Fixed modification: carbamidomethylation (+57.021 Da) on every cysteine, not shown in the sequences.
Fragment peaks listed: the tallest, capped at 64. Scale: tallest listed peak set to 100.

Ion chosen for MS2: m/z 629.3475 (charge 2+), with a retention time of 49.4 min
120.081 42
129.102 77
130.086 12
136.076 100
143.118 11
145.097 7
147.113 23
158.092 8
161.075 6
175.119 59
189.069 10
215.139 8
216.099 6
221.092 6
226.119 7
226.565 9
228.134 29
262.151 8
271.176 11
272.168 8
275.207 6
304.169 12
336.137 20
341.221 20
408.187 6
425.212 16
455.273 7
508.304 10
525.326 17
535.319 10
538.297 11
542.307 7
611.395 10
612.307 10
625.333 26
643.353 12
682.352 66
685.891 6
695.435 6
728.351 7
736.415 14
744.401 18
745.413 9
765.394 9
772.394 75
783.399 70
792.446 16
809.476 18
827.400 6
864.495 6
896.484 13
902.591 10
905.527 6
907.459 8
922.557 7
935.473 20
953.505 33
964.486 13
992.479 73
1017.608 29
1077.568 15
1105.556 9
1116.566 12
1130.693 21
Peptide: GMFINAVPRPR - 0.99
Formula: C56H92N18O13S | Precursor mass error: -0.6 ppm | Share of listed intensity explained: 20% | Bonds covered: 7 of 10
Marked peaks:
175.12 y1
120.08 immonium F
336.14 b3
809.48 y7
525.33 y4
792.45 y7-NH3
189.07 b2
535.32 y9++
508.30 y4-NH3
272.17 y2
158.09 y1-NH3
922.56 y8
161.08 a2
695.44 y6
905.53 y8-NH3

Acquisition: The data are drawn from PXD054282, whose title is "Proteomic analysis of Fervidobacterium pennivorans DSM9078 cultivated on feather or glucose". Sampled organism(s): Fervidobacterium pennivorans DSM 9078. Proteins were extracted by bead-beating, briefly run into SDS-PAGE as a single band, alkylated and digested with trypsin. Peptides were analysed on an Orbitrap Exploris 480 in data-dependent mode and quantified by spectral counting. Protease: trypsin. Instrument = Orbitrap Exploris 480.